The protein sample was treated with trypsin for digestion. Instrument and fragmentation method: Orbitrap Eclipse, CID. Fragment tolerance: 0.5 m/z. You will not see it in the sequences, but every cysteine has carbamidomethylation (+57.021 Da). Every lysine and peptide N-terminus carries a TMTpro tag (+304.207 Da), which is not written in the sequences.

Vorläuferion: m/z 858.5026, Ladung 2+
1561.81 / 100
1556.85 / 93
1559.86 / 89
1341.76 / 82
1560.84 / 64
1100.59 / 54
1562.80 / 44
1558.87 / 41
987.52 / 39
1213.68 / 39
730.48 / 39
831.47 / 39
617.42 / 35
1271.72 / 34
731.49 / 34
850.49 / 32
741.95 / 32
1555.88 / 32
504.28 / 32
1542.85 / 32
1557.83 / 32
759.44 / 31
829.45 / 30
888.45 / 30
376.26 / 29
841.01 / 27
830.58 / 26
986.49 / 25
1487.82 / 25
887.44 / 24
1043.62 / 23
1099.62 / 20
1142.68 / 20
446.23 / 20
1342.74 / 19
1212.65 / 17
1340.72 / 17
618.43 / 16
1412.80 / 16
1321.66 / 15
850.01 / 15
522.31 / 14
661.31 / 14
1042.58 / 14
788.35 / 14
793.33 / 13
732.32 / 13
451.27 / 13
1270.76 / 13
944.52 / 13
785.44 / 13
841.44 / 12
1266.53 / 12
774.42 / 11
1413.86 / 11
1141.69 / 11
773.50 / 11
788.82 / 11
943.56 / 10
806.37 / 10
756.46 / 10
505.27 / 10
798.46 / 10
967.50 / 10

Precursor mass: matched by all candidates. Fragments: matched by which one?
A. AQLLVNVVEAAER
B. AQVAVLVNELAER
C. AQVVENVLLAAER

Which one? A, AQLLVNVVEAAER.

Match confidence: 0.99
Marked peaks: 376.26 (b1+); 446.23 (y4+); 504.28 (b2+); 505.27 (b2+ M+1); 617.42 (b3+); 618.43 (b3+ M+1); 730.48 (b4+); 756.46 (y7-NH3+); 773.50 (y7+); 829.45 (b5+); 850.49 (precursor-NH3++); 887.44 (y8+); 943.56 (b6+); 986.49 (y9+); 1042.58 (b7+); 1099.62 (y10+); 1141.69 (b8+); 1212.65 (y11+); 1270.76 (b9+); 1340.72 (y12+); 1341.76 (b10+); 1342.74 (b10+ M+1); 1412.80 (b11+); 1413.86 (b11+ M+1)